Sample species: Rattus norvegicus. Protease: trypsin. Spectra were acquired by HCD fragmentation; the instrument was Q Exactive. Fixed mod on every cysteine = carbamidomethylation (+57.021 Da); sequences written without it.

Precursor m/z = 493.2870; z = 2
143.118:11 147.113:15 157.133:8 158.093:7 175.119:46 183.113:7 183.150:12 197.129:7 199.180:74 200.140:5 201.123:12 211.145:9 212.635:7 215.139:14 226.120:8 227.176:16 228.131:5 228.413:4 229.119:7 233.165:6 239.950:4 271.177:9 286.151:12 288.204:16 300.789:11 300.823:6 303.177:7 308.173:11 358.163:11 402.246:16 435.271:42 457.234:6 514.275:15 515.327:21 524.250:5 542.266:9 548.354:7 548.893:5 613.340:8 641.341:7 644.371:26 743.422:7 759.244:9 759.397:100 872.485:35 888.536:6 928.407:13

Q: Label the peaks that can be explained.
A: y6 759.397 | a2 199.180 | y1 175.119 | y7 872.485 | y5 644.371 | y4 515.327 | b2 227.176 | y3 402.246 | y2-NH3 286.151 | int. LD-CO 201.123 | int. LDE 358.163 | y1-NH3 158.093 | int. LD 229.119 | y2 303.177

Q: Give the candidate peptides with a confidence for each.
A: ILDELVQR
Probability: 0.99

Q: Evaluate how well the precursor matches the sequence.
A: By calculation the m/z is 493.2875, which means an error of -1.0 ppm.

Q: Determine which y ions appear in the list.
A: y1, y2, y3, y4, y5, y6 and y7.

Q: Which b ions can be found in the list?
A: b2.